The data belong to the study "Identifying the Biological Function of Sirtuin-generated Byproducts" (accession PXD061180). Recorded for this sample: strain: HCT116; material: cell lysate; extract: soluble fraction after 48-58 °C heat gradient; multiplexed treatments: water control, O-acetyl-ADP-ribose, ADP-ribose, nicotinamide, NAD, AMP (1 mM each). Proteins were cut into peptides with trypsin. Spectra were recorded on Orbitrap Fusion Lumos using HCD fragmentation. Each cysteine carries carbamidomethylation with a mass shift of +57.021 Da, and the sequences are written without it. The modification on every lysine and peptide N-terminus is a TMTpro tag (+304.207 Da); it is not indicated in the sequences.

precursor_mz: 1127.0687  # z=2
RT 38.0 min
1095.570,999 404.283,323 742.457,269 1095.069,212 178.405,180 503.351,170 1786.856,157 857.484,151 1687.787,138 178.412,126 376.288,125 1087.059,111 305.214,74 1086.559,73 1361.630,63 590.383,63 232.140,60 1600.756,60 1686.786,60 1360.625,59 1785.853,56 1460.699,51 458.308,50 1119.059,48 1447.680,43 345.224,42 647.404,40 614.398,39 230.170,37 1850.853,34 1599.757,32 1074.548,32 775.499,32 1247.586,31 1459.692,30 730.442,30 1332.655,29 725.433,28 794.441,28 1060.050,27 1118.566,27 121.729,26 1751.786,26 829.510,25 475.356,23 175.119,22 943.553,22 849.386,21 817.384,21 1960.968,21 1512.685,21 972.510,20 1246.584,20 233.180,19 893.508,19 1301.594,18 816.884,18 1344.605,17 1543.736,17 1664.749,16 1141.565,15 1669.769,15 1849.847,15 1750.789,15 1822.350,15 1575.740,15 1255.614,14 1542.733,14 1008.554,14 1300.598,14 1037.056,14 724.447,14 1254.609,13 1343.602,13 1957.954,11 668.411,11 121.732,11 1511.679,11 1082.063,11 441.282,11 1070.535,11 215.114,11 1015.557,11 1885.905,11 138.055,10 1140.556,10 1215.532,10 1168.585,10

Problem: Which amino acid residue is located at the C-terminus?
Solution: That is arginine (R).

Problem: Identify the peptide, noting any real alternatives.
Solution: VVSGM[Oxidation]VNCNDDQGVLLGR [high, 99%]

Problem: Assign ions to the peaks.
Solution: 175.119 y1, 232.140 y2, 345.224 y3, 458.308 y4, 614.398 y6, 742.457 y7, 857.484 y8, 972.510 y9, 1086.559 y10, 1246.584 y11, 1360.625 y12, 1459.692 y13, 1750.789 y16, 1849.847 y17, 404.283 b1, 503.351 b2, 590.383 b3, 647.404 b4, 794.441 b5, 893.508 b6, 1511.679 b11, 215.114 y2-NH3, 441.282 y4-NH3, 725.433 y7-NH3, 1343.602 y12-NH3, 1542.733 y14-CH4SO, 1599.757 y15-CH4SO, 1686.786 y16-CH4SO, 1785.853 y17-CH4SO, 730.442 b5-CH4SO, 829.510 b6-CH4SO, 943.553 b7-CH4SO, 1332.655 b10-CH4SO, 1447.680 b11-CH4SO, 1575.740 b12-CH4SO, 376.288 a1, 475.356 a2, 1095.069 prec-CH4SO++, 305.214 intact tag, 1344.605 y12-NH3 iso1, 1361.630 y12 iso1, 1460.699 y13 iso1, 1543.736 y14-CH4SO iso1, 1600.756 y15-CH4SO iso1, 1751.786 y16 iso1

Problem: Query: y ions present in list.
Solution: y1, y2, y3, y4, y6, y7, y8, y9, y10, y11, y12, y13, y16 and y17.

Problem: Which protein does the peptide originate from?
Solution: Protein-glutamine gamma-glutamyltransferase 2 (TGM2, P21980), residues 223 to 240.